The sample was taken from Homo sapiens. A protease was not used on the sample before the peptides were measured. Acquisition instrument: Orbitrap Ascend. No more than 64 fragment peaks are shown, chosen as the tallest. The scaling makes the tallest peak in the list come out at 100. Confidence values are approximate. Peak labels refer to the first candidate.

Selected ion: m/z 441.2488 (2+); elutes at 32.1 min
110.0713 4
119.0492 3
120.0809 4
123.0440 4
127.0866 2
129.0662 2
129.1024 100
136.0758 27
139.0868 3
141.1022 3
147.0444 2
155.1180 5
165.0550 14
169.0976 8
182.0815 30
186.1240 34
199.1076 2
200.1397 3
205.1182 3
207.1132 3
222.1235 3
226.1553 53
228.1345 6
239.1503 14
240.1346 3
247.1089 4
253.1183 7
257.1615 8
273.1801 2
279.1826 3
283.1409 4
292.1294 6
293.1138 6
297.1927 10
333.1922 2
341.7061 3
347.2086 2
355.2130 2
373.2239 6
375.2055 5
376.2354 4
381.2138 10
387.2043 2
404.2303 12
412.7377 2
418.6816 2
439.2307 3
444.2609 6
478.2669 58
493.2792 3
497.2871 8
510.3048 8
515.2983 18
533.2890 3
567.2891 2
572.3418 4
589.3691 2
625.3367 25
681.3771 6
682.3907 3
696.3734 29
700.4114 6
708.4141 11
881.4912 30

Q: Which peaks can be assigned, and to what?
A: 182.0815 (y1) | 253.1183 (y2) | 381.2138 (y3) | 478.2669 (y4) | 625.3367 (y5) | 696.3734 (y6) | 412.7377 (y7 2+) | 186.1240 (b2) | 257.1615 (b3) | 404.2303 (b4) | 700.4114 (b7) | 169.0976 (b2-NH3) | 239.1503 (b3-H2O) | 240.1346 (b3-NH3) | 387.2043 (b4-NH3) | 341.7061 (b7-H2O 2+) | 376.2354 (a4) | 881.4912 (p) | 200.1397 (int KA) | 226.1553 (int PK) | 297.1927 (int PKA) | 347.2086 (int KAF) | 373.2239 (int FPK) | 444.2609 (int KAFP) | 120.0809 (immonium F) | 136.0758 (immonium Y)

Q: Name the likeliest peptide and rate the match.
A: GKAFPKAY (very strong)

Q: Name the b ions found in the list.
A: b2, b3, b4 and b7.

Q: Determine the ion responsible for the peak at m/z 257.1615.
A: The ion observed at m/z 257.1615 is b3. It represents the first 3 residues (GKA), charge 1+.